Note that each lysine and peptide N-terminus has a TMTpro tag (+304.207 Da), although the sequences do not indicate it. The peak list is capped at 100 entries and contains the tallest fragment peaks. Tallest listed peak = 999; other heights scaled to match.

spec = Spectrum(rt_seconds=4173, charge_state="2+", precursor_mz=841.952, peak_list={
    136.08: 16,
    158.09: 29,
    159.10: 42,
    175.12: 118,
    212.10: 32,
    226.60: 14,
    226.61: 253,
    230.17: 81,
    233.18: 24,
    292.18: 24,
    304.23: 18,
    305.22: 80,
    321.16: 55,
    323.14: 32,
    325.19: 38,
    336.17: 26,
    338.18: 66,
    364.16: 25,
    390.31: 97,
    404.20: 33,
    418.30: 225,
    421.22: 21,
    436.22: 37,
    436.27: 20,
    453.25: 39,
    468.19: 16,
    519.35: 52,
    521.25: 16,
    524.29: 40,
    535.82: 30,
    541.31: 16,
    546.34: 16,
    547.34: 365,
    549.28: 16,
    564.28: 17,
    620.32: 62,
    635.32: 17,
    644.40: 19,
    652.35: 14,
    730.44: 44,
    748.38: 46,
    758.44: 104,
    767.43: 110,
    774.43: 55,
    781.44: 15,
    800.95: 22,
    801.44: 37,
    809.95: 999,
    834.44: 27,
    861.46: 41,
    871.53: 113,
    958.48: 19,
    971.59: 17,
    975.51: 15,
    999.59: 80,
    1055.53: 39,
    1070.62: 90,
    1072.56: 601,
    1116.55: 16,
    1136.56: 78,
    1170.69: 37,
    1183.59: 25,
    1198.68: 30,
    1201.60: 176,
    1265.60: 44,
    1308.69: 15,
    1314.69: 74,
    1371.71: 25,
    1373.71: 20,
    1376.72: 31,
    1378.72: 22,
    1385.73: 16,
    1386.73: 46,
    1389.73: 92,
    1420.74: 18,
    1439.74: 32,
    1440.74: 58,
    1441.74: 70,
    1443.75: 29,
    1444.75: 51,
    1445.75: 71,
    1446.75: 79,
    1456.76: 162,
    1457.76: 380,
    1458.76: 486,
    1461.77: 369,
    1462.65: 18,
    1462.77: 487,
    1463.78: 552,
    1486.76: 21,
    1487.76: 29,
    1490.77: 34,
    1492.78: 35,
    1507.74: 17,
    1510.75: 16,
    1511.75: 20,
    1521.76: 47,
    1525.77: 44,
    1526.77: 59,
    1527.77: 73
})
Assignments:
m/z 136.08: imm Y
m/z 158.09: y1-NH3
m/z 175.12: y1
m/z 305.22: whole tag
m/z 321.16: y2-NH3
m/z 338.18: y2
m/z 390.31: a1
m/z 418.30: b1
m/z 421.22: y3-CH4SO
m/z 468.19: y3-NH3
m/z 519.35: a2
m/z 547.34: b2
m/z 549.28: y4-CH4SO
m/z 620.32: y5-CH4SO
m/z 644.40: b3
m/z 730.44: a4
m/z 748.38: y6-CH4SO
m/z 758.44: b4
m/z 809.95: precursor-CH4SO++
m/z 861.46: y7-CH4SO
m/z 871.53: b5
m/z 971.59: a6
m/z 975.51: y8-CH4SO
m/z 999.59: b6
m/z 1070.62: b7
m/z 1072.56: y9-CH4SO
m/z 1136.56: y9
m/z 1170.69: a8
m/z 1198.68: b8
m/z 1201.60: y10-CH4SO
m/z 1265.60: y10
m/z 1490.77: b10-H2O
Top hit: LEPNLQAQM(+15.99)YR
Estimated confidence: 0.99
Chemical formula: C67[13C]7H120N18[15N]2O22S
Matched intensity: 44%
Bonds covered: 10 of 10
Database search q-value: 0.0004
Precursor neutral mass: 1681.889 Da
Residues whose order the peaks leave open: none

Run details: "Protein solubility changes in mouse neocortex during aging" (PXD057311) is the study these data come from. Organism: Mus musculus. Conditions of this sample: run type: fraction series; material: neocortex; fraction: basic pH fraction 64. The enzyme used for digestion was trypsin. Recorded with HCD fragmentation (instrument: Orbitrap Exploris 480).